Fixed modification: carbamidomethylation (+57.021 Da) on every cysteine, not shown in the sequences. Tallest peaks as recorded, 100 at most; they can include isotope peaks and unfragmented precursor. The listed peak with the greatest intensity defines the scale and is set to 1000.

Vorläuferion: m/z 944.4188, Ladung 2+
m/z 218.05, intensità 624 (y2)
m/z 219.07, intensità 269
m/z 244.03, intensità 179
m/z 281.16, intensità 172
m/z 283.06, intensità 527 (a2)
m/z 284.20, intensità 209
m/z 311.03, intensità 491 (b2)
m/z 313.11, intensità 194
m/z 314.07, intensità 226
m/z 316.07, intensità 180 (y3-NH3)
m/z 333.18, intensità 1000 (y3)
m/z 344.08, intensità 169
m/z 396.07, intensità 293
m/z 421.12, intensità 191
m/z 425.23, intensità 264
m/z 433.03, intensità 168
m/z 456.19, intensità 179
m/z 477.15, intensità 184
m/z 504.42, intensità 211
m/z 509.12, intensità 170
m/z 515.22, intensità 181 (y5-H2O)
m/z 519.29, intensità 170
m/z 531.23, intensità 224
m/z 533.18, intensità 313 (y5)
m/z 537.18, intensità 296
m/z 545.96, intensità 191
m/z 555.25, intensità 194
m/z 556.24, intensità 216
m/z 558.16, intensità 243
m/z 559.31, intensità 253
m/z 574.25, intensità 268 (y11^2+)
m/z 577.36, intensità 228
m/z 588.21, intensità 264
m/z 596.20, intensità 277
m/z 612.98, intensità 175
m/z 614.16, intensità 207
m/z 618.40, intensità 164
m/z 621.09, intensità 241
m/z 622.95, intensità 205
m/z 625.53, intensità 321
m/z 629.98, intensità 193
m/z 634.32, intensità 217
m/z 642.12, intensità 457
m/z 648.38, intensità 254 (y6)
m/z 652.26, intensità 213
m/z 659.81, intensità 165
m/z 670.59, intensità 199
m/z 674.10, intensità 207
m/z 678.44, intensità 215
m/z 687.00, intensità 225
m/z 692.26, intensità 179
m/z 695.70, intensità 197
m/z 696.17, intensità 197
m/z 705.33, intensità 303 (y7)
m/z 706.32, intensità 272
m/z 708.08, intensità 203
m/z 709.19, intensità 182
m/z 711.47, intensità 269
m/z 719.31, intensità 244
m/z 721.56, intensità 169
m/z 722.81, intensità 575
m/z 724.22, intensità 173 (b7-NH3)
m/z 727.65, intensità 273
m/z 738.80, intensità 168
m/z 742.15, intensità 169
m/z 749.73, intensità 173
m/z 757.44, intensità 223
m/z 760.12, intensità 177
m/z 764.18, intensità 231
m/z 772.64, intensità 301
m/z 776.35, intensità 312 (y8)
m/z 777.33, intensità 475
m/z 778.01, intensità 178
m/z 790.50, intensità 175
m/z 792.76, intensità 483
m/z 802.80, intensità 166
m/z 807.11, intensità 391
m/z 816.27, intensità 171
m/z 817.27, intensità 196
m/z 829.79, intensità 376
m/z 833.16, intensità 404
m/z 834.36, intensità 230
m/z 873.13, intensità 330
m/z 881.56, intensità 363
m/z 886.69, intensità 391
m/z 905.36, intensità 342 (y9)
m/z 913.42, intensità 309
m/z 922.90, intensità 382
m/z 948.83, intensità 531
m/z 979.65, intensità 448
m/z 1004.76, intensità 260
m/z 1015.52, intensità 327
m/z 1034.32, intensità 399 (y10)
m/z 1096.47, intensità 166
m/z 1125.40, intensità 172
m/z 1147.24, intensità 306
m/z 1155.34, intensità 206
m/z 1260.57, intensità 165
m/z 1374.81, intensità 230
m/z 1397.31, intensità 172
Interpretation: M[Oxidation]YNGGTTLEEAGDSIN[Deamidated]AK
Match confidence: high, 95%
Alternatives: none close
Molecular formula: C77H122N20O33S | Monoisotopic mass: 1886.8204 Da | Mass error: +1.4 ppm | Backbone bonds with an ion: 10 of 17 | From protein: Nitrogenase molybdenum-iron protein beta chain (nifK, O84930) | Protein positions: 267-284 | Precursor neutral mass: 1886.823 Da | Stretches of unproven order: M1-Y2, N3-T7, S14-I15, A17-K18

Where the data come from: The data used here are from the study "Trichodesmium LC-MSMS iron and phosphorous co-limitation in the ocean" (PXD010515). Derived from Trichodesmium erythraeum IMS101. Proteins were cut into peptides with trypsin. Note that the instrument was Orbitrap Fusion. The fragment scans are low resolution (about ±0.5 m/z).